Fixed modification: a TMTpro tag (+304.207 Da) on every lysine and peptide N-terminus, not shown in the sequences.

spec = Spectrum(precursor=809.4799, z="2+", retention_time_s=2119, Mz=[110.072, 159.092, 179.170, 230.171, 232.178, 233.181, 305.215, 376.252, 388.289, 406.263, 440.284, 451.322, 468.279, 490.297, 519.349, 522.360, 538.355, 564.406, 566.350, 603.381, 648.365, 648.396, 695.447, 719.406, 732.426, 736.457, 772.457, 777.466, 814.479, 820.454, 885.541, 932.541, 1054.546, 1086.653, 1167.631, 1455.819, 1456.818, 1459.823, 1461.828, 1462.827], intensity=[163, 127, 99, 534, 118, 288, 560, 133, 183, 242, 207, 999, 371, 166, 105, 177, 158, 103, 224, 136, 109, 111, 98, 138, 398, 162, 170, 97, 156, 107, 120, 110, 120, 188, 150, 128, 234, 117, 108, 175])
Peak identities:
ion	m/z
y1	451.322
y2	564.406
y3	695.447
b1	406.263
b2	519.349
b3	648.396
b7	1054.546
b8	1167.631
tag ion	305.215
Top hit: TIESSTMLK
Posterior probability: 0.99
Other contenders: nothing close
Chemical formula: C58[13C]14H126N12[15N]4O22S
Monoisotopic mass: 1616.9304 Da
Explained intensity: 31%
Cleavages seen: 6 of 8
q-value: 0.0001
Protein: Peroxisomal membrane protein PEX13 (Pex13, Q9D0K1)
Species: Mus musculus
Residues the ladder does not order: S4-T6

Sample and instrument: The specimen is from Mus musculus. Conditions of this sample: run type: fraction series; material: liver; fraction: 48. The protein sample was treated with trypsin for digestion. The spectra come from Orbitrap Exploris 480, and fragmentation was by HCD.